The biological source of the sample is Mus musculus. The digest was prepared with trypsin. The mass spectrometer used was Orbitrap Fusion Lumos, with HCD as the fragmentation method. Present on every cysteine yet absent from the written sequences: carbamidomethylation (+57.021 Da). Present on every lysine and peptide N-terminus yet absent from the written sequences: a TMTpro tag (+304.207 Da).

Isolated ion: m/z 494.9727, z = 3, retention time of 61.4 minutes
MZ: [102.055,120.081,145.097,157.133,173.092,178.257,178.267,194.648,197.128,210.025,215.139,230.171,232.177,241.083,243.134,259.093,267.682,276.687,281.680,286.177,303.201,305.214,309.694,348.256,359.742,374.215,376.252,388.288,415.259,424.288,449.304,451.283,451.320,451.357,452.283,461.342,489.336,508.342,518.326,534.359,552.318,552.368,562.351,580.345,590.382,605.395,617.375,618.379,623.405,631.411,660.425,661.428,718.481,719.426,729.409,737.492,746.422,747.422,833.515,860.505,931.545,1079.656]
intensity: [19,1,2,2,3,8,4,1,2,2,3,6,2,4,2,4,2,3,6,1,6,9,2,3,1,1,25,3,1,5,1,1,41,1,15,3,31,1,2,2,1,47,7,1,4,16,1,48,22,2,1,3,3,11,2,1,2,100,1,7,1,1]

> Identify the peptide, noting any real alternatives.
ALEELATK
Assignment confidence: 99%

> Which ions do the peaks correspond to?
451.320: y1, 552.368: y2, 276.687: y2²⁺, 623.405: y3, 376.252: b1, 489.336: b2, 618.379: b3, 747.422: b4, 860.505: b5, 931.545: b6, 534.359: y2-H2O, 267.682: y2-H2O²⁺, 605.395: y3-H2O, 303.201: y3-H2O²⁺, 718.481: y4-H2O, 359.742: y4-H2O²⁺, 729.409: b4-H2O, 348.256: a1, 461.342: a2, 590.382: a3, 719.426: a4, 145.097: int(AT-CO), 173.092: int(AT), 215.139: int(LE-CO), 241.083: int(EE-H2O), 243.134: int(LE), 259.093: int(EE), 286.177: int(LAT), 102.055: immonium E, 305.214: cleaved tag